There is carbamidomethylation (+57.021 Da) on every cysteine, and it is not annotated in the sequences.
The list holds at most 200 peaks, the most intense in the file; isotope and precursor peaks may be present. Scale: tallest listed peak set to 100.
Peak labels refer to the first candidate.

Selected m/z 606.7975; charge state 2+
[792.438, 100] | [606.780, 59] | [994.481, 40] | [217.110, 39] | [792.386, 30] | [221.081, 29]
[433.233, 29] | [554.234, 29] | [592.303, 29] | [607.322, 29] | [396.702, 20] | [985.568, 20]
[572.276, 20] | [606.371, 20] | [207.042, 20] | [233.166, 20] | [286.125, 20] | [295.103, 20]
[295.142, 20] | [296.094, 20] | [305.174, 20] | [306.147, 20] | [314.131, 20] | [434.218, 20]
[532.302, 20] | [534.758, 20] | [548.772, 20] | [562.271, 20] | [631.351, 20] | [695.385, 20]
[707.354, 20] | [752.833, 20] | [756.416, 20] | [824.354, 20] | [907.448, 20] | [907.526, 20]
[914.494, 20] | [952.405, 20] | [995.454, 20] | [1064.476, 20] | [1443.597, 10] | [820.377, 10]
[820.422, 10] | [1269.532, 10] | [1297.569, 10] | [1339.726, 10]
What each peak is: b3 306.147, y4 433.233, y5 532.302, y10-H2O 2+ 562.271, y6 695.385, y7 792.438, y8 907.448, y9 994.481, b9 995.454
Candidates:
1. AFSDPYVQSAK - almost certain, 99%
Error: -1.5 ppm
Intensity explained: 27%
Bonds covered: 7 of 10
Observed mass: 1211.580 Da
Order not fixed by the main ion series: A1-F2, Q8-S9, A10-K11

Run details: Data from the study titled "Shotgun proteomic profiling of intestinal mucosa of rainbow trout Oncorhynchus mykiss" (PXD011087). The sample comes from Oncorhynchus mykiss. Rainbow trout were bath-exposed to Yersinia ruckeri biotype 1 (CSF007-82) or biotype 2 (A7959-11), or mock-exposed to sterile broth, and the posterior intestinal mucosa was sampled to profile proteome changes. Pools of three fish form three biological replicates per group; these runs are the information-dependent acquisition runs at 3 days post exposure. Experimental condition: material: posterior intestinal mucosa; treatment: Yersinia ruckeri biotype 1 (CSF007-82) bath exposure; time: 3 days post exposure; extract: FASP tryptic digest. The proteins underwent trypsin digestion. Data acquired on TripleTOF 5600.